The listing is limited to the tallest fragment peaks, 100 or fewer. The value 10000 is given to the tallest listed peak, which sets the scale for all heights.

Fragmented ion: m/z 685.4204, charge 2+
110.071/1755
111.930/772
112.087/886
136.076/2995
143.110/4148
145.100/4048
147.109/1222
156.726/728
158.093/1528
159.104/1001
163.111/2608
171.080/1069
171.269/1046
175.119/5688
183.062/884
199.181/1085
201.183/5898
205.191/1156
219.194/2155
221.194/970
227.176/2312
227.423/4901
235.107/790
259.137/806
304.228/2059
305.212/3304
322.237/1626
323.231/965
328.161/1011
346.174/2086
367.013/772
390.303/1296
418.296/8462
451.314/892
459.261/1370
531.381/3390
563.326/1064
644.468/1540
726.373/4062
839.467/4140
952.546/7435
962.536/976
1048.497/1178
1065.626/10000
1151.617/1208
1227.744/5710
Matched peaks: 175.119 is y1+, 563.326 is y5+, 726.373 is y6+, 839.467 is y7+, 952.546 is y8+, 418.296 is b1+, 531.381 is b2+, 644.468 is b3+, 158.093 is y1-NH3+, 459.261 is y4-NH3+, 390.303 is a1+, 112.087 is imm(R-NH3), 136.076 is imm(Y), 305.212 is tag ion
Candidate peptides: {"[iTRAQ8plex]-ILLYSSTLR": 0.98}
Monoisotopic mass: 1368.8284 Da; Mass error: -1.5 ppm; Share of listed intensity explained: 41%; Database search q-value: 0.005; From protein: Bridge-like lipid transfer protein family member 2 (BLTP2, A0A8C2S4G3); Residues: 1272-1280; Organism: Capra hircus; Residues the ladder does not order: S5-L8

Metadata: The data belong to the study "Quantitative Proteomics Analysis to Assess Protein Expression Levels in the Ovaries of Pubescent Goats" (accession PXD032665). The sample was prepared from Capra hircus. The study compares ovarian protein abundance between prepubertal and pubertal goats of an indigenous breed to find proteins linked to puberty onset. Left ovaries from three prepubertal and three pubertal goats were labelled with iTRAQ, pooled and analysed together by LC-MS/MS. Sample details: strain: Anhui white goat; material: ovary; itraq mix: prepubertal and pubertal ovaries. Cleavage enzyme: trypsin. Acquisition instrument: Q Exactive HF.